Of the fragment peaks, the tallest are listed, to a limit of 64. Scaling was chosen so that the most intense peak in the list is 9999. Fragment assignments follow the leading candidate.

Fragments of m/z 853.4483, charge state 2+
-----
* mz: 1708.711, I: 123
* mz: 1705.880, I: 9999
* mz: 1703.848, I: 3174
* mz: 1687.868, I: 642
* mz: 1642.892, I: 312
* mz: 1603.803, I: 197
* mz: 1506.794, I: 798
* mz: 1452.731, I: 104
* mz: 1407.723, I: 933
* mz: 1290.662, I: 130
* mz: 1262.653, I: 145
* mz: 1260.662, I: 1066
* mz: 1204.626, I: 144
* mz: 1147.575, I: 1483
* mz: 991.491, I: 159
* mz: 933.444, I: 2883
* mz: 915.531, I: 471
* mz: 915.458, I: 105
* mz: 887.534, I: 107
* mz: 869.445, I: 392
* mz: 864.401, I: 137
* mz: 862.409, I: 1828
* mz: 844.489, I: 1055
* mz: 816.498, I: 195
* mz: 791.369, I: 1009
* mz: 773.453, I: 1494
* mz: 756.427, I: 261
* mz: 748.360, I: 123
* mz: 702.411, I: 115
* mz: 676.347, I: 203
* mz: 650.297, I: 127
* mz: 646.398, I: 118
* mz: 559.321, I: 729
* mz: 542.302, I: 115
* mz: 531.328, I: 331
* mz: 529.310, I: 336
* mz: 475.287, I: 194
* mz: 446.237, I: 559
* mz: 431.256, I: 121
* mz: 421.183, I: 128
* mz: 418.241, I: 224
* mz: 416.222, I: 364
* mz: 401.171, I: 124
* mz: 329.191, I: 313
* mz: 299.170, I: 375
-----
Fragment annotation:
1705.880,parent+
933.444,y9+
862.409,y8+
773.453,b6+
1147.575,y10+
1260.662,y11+
844.489,b7+
791.369,y7+
1407.723,y12+
1506.794,y13+
559.321,b5+
446.237,b4+
915.531,b8+
869.445,y9-CH4SO+
299.170,b3+
416.222,y4+
529.310,y5+
531.328,a5+
329.191,y3+
756.427,b6-NH3+
418.241,a4+
676.347,y6+
816.498,a7+
475.287,int FLK[+86.0368]
1290.662,b11+
542.302,b5-NH3+
887.534,a8+
Leading candidate: AQVFLK[+86.0368]AADM[+15.9949]LSGPR - highly likely
Chemical formula: C75H124N20O23S
Calculated monoisotopic mass: 1704.8869 Da
Precursor mass error: -2.8 ppm
Bonds covered: 11 of 14
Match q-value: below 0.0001
Organism: Mus musculus

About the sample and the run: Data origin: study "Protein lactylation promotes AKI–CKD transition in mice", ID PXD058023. Sample: Mus musculus. Sample details: material: kidney. The enzyme used for digestion was trypsin. Data were collected on timsTOF Pro. Multiply charged fragments may be listed at their singly charged m/z, since the data were charge-deconvoluted.